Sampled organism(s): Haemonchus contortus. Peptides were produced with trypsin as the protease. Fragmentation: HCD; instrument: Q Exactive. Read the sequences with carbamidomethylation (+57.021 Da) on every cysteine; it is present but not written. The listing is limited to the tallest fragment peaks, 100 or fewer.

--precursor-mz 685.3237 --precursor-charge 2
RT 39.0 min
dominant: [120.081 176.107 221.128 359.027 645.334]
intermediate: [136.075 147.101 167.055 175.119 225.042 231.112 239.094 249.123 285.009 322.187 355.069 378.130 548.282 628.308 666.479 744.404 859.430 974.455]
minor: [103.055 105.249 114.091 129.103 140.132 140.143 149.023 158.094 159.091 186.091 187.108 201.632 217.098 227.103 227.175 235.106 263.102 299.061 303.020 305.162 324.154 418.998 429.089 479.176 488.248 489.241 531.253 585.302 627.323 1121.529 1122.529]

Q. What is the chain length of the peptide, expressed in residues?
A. Residue count: 11.

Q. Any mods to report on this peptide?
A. No, there is none to report.

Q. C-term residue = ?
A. It is arginine (R).

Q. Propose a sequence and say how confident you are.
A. {"FTFDDVPPEFR": "99%"}

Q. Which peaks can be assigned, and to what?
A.
- 120.081: Imm-F
- 158.094: y1-NH3
- 175.119: y1
- 221.128: a2
- 227.103: internal PE
- 231.112: b2-H2O
- 235.106: internal FD-CO
- 249.123: b2
- 263.102: internal FD
- 305.162: y2-NH3
- 322.187: y2
- 324.154: internal PPE
- 378.130: internal FDD
- 479.176: internal TFDD
- 531.253: y4-NH3
- 548.282: y4
- 627.323: y5-H2O
- 628.308: y5-NH3
- 645.334: y5
- 744.404: y6
- 859.430: y7
- 974.455: y8
- 1121.529: y9
- 1122.529: y9+i

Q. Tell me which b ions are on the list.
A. b2.

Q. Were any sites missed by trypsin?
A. No, none.

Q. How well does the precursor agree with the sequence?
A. m/z calculated: 685.3248. Resulting error: -1.6 ppm.